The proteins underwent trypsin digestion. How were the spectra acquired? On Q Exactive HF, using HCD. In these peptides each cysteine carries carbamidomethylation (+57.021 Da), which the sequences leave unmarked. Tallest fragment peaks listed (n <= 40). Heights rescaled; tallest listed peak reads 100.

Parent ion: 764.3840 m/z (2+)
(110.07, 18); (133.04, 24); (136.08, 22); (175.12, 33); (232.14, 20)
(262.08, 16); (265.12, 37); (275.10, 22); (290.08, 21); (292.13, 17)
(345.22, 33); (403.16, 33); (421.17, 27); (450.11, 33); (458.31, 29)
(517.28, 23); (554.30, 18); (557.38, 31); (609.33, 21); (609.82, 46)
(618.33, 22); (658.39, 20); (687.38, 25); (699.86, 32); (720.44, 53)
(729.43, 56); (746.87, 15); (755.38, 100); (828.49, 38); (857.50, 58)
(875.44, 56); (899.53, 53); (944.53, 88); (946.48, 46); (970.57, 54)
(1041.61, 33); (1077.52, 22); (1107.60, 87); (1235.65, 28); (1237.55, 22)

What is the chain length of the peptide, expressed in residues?
12 amino acid residues.

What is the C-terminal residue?
Arginine (R).

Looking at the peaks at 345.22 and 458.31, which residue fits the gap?
Measured gap 113.09 versus residue mass 113.08: a match to leucine or isoleucine (L/I).

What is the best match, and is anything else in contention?
EYQYSHYVIGLR, probability 99%

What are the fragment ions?
H immonium (110.07), Y immonium (136.08), y1 (175.12), a2 (265.12), b2-H2O (275.10), int YQ (292.13), y3 (345.22), b3-H2O (403.16), b3 (421.17), y4 (458.31), y9(2+) (554.30), y5 (557.38), y10-H2O(2+) (609.33), y10-NH3(2+) (609.82), y10(2+) (618.33), y11(2+) (699.86), y6 (720.44), p-H2O(2+) (755.38), y7 (857.50), y8 (944.53), y9 (1107.60), y10 (1235.65)
Likely co-fragmented peptide: CECMAGMAVGLDGR (2+, m/z 763.82): y2 (232.14), b2 (290.08), b3 (450.11), y5 (517.28), y7 (687.38), y9 (875.44), y10 (946.48), y11 (1077.52), y12 (1237.55)